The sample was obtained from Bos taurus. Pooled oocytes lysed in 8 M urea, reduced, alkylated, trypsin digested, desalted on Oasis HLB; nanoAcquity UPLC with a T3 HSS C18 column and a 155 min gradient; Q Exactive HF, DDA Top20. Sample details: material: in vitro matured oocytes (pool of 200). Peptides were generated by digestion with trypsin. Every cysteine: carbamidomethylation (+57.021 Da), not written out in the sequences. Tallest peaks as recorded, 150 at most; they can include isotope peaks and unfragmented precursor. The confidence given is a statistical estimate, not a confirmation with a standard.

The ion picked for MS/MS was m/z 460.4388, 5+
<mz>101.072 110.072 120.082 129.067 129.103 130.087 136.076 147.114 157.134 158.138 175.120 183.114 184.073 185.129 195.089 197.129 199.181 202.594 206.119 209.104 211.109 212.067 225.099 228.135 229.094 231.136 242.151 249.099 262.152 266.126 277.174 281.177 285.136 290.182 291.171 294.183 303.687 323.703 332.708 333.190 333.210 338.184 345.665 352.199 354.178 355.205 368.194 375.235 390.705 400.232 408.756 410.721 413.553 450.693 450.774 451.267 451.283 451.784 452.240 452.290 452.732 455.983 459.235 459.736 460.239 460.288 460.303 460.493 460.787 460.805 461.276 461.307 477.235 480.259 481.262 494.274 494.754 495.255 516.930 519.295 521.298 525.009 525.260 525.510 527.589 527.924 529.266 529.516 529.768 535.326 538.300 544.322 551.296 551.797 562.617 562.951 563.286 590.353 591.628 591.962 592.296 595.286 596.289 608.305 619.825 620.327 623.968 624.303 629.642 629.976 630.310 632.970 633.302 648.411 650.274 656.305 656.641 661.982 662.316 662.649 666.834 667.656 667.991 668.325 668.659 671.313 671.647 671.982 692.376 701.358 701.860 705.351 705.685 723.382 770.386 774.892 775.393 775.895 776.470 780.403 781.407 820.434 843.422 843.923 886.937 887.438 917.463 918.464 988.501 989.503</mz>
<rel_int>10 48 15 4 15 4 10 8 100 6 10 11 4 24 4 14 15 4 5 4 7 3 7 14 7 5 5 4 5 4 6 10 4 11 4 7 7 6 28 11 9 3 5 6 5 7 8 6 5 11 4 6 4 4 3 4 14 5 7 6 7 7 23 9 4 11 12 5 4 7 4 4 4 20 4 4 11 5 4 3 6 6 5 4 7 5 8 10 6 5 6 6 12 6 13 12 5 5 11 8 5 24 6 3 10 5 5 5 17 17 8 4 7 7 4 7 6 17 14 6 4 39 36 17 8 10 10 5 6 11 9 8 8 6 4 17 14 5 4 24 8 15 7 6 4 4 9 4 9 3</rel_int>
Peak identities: 175.120: y1 +R, 262.152: y2 +S, 333.190: y3 +A, 480.259: y4 +F, 595.286: y5 +D, 723.382: y6 +K, 780.403: y7 +G, 390.705: y7++, 917.463: y8 +H, 988.501: y9 +A, 494.754: y9++, 551.296: y10++ +L, 619.825: y11++ +H, 413.553: y11+++, 701.358: y12++ +Y, 774.892: y13++ +F, 516.930: y13+++, 843.422: y14++ +H, 562.617: y14+++, 886.937: y15++ +S, 591.628: y15+++, 629.642: y16+++ +N, 667.656: y17+++ +N, 705.351: y18+++ +L, 185.129: b2 +AL, 157.134: a2, 195.089: int HG, 209.104: int AH, 225.099: int SH, 228.135: int LN, 229.094: int NN, 266.126: int AHG, 285.136: int HF, 110.072: Imm-H, 120.082: Imm-F, 136.076: Imm-Y, 158.138: a2 M+1, 481.262: y4 M+1, 495.255: y9++ M+1, 551.797: y10++ M+1, 562.951: y14+++ M+1, 563.286: y14+++ M+2, 591.962: y15+++ M+1, 592.296: y15+++ M+2, 596.289: y5 M+1, 620.327: y11++ M+1, 629.976: y16+++ M+1, 630.310: y16+++ M+2, 667.991: y17+++ M+1, 668.325: y17+++ M+2, 668.659: y17+++ M+3, 701.860: y12++ M+1, 705.685: y18+++ M+1, 775.393: y13++ M+1, 775.895: y13++ M+2, 781.407: y7 M+1, 843.923: y14++ M+1, 887.438: y15++ M+1, 918.464: y8 M+1, 989.503: y9 M+1
Match: ALLNNSHFYHLAHGKDFASR
Probability: 0.99
Modified residues: none
Calculated monoisotopic mass: 2297.1454 Da
Error: +5.3 ppm
Explained intensity: 54%
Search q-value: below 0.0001
Protein match: Dihydrolipoyl dehydrogenase, mitochondrial (DLD, F1N206)
Organism: Bos taurus